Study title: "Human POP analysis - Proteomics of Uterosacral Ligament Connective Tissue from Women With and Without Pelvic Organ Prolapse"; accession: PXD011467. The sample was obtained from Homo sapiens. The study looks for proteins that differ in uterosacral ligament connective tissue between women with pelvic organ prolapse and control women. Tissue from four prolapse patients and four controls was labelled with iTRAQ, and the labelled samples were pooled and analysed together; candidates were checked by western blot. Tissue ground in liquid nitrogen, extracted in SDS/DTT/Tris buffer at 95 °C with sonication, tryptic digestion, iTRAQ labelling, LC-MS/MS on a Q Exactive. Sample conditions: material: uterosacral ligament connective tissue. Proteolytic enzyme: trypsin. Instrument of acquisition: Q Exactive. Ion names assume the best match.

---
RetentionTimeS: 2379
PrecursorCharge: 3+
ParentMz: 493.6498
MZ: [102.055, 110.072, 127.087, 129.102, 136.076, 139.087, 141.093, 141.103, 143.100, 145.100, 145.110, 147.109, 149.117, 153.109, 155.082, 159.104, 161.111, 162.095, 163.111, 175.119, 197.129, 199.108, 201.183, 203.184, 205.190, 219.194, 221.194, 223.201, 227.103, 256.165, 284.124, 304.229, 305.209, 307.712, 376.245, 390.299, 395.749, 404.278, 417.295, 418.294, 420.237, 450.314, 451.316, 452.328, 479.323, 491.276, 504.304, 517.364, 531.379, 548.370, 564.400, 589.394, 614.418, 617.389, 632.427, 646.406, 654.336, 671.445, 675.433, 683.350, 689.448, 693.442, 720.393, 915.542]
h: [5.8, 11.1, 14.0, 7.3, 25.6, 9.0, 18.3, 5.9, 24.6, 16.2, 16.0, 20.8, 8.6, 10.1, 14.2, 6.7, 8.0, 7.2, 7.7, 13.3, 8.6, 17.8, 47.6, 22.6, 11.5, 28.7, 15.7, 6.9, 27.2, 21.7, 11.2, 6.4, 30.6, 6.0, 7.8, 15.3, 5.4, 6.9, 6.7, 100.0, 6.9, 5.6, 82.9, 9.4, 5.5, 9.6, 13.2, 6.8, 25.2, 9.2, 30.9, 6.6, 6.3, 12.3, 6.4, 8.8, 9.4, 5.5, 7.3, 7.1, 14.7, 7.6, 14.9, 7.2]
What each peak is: [(102.055, "imm E"), (284.124, "int. GPE"), (305.209, "intact tag"), (390.299, "a1"), (395.749, "y4²⁺"), (418.294, "b1"), (451.316, "y1"), (531.379, "b2"), (564.400, "y2"), (614.418, "b3-H2O"), (632.427, "b3"), (675.433, "y3-H2O"), (689.448, "b4"), (693.442, "y3"), (915.542, "b6")]
Proposed sequence: [iTRAQ8plex]-IITGPEIK[iTRAQ8plex]
How sure: 99%
Other candidates: n/a
Modified residues: an iTRAQ 8-plex tag on the N-terminus and an iTRAQ 8-plex tag on K8; Elemental formula: C54[13C]14H119N15[15N]2O18; Precursor error: -3.6 ppm; Cleavages seen: 7 of 7; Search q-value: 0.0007; Species: Homo sapiens; Observed mass: 1477.928 Da; Residues the ladder does not order: none